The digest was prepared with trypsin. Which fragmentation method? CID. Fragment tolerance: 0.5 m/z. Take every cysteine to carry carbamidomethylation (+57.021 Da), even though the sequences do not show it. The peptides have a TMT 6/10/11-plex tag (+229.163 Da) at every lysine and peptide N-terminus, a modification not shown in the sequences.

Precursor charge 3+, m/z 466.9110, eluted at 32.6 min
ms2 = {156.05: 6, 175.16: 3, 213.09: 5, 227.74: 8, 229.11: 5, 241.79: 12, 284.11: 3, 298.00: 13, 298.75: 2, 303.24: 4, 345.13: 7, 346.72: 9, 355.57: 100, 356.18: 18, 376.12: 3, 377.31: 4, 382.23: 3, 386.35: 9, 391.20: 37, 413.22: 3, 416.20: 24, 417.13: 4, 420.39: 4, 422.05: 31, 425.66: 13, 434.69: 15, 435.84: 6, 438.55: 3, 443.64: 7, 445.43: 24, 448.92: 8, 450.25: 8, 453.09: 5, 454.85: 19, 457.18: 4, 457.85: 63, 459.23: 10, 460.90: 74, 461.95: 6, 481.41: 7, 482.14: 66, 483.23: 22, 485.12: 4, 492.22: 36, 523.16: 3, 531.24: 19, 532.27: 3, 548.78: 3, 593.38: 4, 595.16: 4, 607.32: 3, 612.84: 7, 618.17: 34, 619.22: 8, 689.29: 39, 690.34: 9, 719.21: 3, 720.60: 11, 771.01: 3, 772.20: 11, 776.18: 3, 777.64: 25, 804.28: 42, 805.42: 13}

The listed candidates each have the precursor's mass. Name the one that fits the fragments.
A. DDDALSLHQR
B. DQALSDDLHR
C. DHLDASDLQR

C: DHLDASDLQR. Matched b and y ions per candidate: 7 for A, 5 for B and 19 for C.

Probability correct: 99%
What each peak is:
* 355.57 = b4++
* 460.90 = prec-H2O+++
* 482.14 = b2
* 804.28 = y7
* 689.29 = y6
* 391.20 = b5++
* 492.22 = b7++
* 618.17 = y5
* 416.20 = y3
* 483.23 = b2 M+1
* 531.24 = y4
* 434.69 = b6++
* 298.00 = b3++
* 805.42 = y7 M+1
* 425.66 = b6-H2O++
* 241.79 = b2++
* 459.23 = y8++
* 690.34 = y6 M+1
* 619.22 = y5 M+1
* 612.84 = b9++
* 417.13 = y3 M+1
* 303.24 = y2
* 175.16 = y1
* 548.78 = b8++
* 532.27 = y4 M+1